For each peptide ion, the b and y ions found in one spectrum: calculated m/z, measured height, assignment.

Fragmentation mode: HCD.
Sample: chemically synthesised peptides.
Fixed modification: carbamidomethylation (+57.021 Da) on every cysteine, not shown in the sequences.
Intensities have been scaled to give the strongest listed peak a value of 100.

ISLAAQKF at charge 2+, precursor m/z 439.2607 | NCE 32
166.086	12	y1
201.123	74	b2
294.181	86	y2
314.207	5	b3
339.203	4	y6 2+
382.719	1	y7 2+
422.240	19	y3
493.277	54	y4
564.314	86	y5
584.340	2	b6
677.398	49	y6
764.430	100	y7

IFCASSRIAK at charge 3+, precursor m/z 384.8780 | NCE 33
147.113	24	y1
218.150	12	y2
261.160	6	b2
287.687	1	y5 2+
331.203	5	y6 2+
331.234	2	y3
366.722	10	y7 2+
446.737	40	y8 2+
487.335	3	y4
520.271	10	y9 2+
574.367	17	y5
661.399	83	y6
732.436	100	y7
822.393	2	b7
892.467	23	y8

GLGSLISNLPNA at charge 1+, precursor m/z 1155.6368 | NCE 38
171.113	25	b2
204.098	22	y2
228.134	27	b3
301.151	100	y3
315.166	81	b4
414.235	9	y4
428.250	40	b5
541.334	8	b6
628.366	5	b7
742.409	3	b8

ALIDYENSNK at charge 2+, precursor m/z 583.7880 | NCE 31
147.113	2	y1
185.128	64	b2
261.156	7	y2
298.213	4	b3
348.188	10	y3
377.672	2	y6 2+
413.239	4	b4
462.231	19	y4
491.727	3	y8 2+
591.273	16	y5
754.337	49	y6
869.364	100	y7
982.448	65	y8
1095.532	2	y9

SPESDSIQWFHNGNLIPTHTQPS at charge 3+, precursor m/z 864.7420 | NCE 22
185.092	21	b2
203.103	84	y2
314.135	25	b3
331.161	5	y3
401.167	9	b4
516.194	14	b5
603.226	8	b6
657.791	7	b11 2+
708.355	14	y13 2+
714.813	6	b12 2+
716.310	9	b7
767.368	100	y7
781.889	16	y14 2+
800.345	18	b14 2+
856.887	53	b15 2+
874.929	25	y15 2+
880.452	20	y8
913.429	69	b16 2+
938.958	27	y16 2+
993.536	8	y9
995.500	16	y17 2+
1030.448	6	b9
1039.016	32	y18 2+
1096.530	19	y19 2+
1140.046	45	y20 2+
1195.562	64	b21 2+
1204.567	18	y21 2+

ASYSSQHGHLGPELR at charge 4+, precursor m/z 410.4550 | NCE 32
159.076	21	b2
175.119	23	y1
257.653	17	y4 2+
286.164	3	y5 2+
288.203	56	y2
342.706	1	y6 2+
410.883	4	y11 3+
411.235	9	y7 2+
417.246	8	y3
439.746	9	y8 2+
439.893	7	y12 3+
488.900	1	b14 3+
494.248	2	y13 3+
508.275	43	y9 2+
514.298	37	y4
571.320	100	y5
615.821	32	y11 2+
659.337	85	y12 2+
684.404	44	y6
740.868	3	y13 2+
821.463	24	y7
878.484	48	y8
1015.543	13	y9

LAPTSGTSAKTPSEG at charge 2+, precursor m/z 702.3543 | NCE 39
185.128	22	b2
205.082	11	y2
282.181	3	b3
292.114	19	y3
389.167	100	y4
490.214	31	y5
610.294	17	y13 2+
618.309	24	y6
689.346	10	y7
776.378	14	y8
877.426	4	y9
934.448	12	y10
1021.480	22	y11
1122.527	13	y12

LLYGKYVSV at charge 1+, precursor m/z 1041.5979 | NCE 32
205.118	3	y2
227.175	47	b2
390.239	19	b3
447.260	18	b4
467.250	2	y4
575.355	33	b5
595.345	15	y5
652.366	15	y6
738.419	100	b6
815.430	11	y7
837.487	59	b7
924.519	11	b8
928.514	1	y8

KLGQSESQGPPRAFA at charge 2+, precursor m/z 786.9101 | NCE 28
242.186	31	b2
299.208	5	b3
427.266	14	b4
464.262	7	y4
514.298	8	b5
561.314	18	y5
633.333	32	b12 2+
643.341	20	b6
658.367	67	y6
666.321	21	y13 2+
668.852	19	b13 2+
715.389	99	y7
722.863	39	y14 2+
730.373	14	b7
742.386	69	b14 2+
843.447	30	y8
858.432	27	b8
915.453	27	b9
930.479	73	y9
1059.522	31	y10
1146.554	61	y11
1274.612	12	y12
1331.634	100	y13
1444.718	27	y14